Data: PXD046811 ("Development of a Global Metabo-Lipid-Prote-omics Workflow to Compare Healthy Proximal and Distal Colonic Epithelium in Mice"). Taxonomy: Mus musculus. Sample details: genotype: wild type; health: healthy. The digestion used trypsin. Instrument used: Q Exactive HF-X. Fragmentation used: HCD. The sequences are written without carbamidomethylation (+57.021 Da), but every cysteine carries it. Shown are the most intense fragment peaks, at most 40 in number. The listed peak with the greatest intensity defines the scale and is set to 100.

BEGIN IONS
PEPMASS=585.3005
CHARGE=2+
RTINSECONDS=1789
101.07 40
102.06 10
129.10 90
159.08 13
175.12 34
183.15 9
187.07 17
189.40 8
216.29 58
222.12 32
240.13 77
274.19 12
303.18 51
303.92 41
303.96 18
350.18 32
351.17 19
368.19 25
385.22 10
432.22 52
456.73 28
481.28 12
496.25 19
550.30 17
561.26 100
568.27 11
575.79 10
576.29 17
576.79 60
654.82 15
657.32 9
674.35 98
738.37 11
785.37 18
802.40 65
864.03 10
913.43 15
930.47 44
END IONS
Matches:
* [-17.0265]-QKQQLEEQR [0.99]
Modifications: cyclisation to pyroglutamate on the N-terminus
Monoisotopic mass: 1168.5836 Da
Mass error: +2.4 ppm
Backbone bonds with an ion: 7 of 8
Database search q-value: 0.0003
Protein: Caldesmon 1 (Cald1, E9QA15)
Position in protein: 365-373
Neutral mass: 1168.586 Da
Residues whose order the peaks leave open: Q1-K2
Peak labels: 561.26 y4 | 674.35 y5 | 240.13 b2 | 802.40 y6 | 576.79 precursor-NH3^2+ | 432.22 y3 | 303.18 y2 | 101.07 imm Q | 175.12 y1 | 350.18 b3-H2O | 222.12 b2-H2O | 456.73 y7-H2O^2+ | 368.19 b3 | 496.25 b4 | 351.17 b3-NH3 | 785.37 y6-NH3 | 576.29 precursor-H2O^2+ | 913.43 y7-NH3 | 738.37 b6 | 102.06 imm E | 385.22 KQQ internal | 657.32 y5-NH3